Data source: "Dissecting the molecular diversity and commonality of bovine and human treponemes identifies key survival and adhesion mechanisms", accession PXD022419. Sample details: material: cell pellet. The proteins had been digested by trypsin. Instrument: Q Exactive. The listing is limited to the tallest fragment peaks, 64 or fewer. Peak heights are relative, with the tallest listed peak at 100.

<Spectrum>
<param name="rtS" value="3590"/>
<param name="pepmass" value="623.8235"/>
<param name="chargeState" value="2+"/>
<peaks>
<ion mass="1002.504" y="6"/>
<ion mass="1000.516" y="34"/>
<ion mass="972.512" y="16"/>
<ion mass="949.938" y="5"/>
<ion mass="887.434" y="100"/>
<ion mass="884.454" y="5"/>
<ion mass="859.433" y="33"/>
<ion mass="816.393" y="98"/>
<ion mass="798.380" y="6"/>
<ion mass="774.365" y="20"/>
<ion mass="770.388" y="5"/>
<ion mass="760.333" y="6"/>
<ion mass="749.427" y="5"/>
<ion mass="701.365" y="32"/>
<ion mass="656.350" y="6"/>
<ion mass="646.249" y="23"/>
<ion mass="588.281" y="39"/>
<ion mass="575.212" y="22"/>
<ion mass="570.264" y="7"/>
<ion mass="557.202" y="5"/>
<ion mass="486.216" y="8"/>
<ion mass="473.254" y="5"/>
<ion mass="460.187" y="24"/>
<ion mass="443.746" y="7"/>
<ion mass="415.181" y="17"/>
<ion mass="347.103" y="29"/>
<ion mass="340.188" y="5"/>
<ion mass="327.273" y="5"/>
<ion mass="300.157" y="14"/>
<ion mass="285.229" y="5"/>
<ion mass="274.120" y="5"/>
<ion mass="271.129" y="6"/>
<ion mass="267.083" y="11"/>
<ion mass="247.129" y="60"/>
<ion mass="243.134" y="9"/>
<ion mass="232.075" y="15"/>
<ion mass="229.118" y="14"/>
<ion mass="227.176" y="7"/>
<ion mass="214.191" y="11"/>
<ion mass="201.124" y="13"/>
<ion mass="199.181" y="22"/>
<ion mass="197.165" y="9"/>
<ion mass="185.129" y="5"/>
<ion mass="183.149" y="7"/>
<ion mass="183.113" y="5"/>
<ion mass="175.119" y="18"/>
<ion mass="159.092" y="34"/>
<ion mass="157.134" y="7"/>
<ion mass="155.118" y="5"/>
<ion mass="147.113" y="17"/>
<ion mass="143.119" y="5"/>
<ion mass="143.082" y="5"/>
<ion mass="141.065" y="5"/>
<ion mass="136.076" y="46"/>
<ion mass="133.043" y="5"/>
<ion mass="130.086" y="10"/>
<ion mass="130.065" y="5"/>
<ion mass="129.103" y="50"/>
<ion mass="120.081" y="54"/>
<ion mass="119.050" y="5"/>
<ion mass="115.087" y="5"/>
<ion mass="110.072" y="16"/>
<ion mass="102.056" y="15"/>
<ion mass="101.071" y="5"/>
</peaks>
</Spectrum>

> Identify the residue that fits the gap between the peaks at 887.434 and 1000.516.
gap=113.082; residue=leucine or isoleucine (L/I); residue mass=113.084

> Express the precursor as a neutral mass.
Multiplying (m/z − 1.00728) by 2 gives a neutral mass of 1245.632 Da.

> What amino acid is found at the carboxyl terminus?
D, aspartate.

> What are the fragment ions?
133.043,Imm-C(cam)
214.191,a2
229.118,y2-H2O
247.129,y2
300.157,internal ADL
347.103,internal C[Carbamidomethyl]AD
415.181,internal ADLD
460.187,internal IC[Carbamidomethyl]AD
473.254,b4
588.281,b5
701.365,b6
798.380,b7-H2O
816.393,b7
859.433,a8
887.434,b8
1000.516,b9

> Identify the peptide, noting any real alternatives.
KIC[Carbamidomethyl]ADLDALLD
Confidence: near certain, 99%

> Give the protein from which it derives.
CobW C-terminal domain-containing protein (HMPREF9195_02029, A0AA87TE72, Treponema medium), residues 406 to 416.

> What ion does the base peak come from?
The m/z 887.434 peak is b8, meaning the first 8 residues (KICADLDA), charge 1+.

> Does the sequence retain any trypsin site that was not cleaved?
1 found, after K1.

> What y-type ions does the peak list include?
y2.